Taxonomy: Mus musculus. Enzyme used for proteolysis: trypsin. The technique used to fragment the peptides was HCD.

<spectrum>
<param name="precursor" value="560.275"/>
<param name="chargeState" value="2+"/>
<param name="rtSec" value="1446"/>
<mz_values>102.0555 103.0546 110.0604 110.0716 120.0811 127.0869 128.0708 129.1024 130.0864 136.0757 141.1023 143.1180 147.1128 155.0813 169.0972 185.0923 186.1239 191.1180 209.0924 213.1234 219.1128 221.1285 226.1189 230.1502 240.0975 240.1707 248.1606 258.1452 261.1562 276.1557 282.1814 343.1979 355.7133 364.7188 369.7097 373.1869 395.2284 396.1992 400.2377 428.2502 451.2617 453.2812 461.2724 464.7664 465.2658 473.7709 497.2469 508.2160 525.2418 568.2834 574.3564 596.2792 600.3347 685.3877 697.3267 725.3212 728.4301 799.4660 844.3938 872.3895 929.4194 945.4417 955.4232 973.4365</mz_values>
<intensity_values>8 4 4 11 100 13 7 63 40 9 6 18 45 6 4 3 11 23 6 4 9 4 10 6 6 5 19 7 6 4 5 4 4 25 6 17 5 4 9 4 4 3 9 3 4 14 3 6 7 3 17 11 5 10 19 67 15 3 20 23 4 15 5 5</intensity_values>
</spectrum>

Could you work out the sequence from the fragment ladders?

The precursor at m/z 560.275 with charge 2+ has a neutral mass of 1118.535 Da.

y fragments, read from the C-terminus, starting with one water and one proton (19.018):
y1 147.1128: +128.0950 = K
y2 248.1606: +101.0478 = T
y3 395.2284: +147.0678 = F
How far from the last y ion to MH+? 724.31 = a stretch of undetermined residues

Here is the b series, read from the N-terminus and starting from a proton (1.007):
b? 240.0975: +239.0902 = a stretch of undetermined residues
b? 396.1992: +156.1017 = R
b? 525.2418: +129.0426 = E
b? 596.2792: +71.0374 = A
b? 725.3212: +129.0420 = E
b? 872.3895: +147.0683 = F
b? 973.4365: +101.0470 = T
The whole peptide (MH+ - H2O) lies 128.10 above the last b ion, matching K

The steps fix <239.0902>REAEFTK, where a mass stands for residues that they leave open.

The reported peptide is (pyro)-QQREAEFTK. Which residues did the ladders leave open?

Gap 239.0902 -> (pyro)-QQ (239.091)
Its calculated mass is 1118.536 Da, and the precursor gives 1118.535.

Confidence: 0.99
Interpreted peaks:
imm E 102.0555
imm F 120.0811
y1-18 129.1024
y1-17 130.0864
y1 147.1128
y2-18 230.1502
b2 240.0975
y2 248.1606
y3 395.2284
b3 396.1992
a4 497.2469
b4-17 508.2160
b4 525.2418
a5 568.2834
b5 596.2792
a6 697.3267
b6 725.3212
a7 844.3938
b7 872.3895
a8 945.4417
b8-18 955.4232
b8 973.4365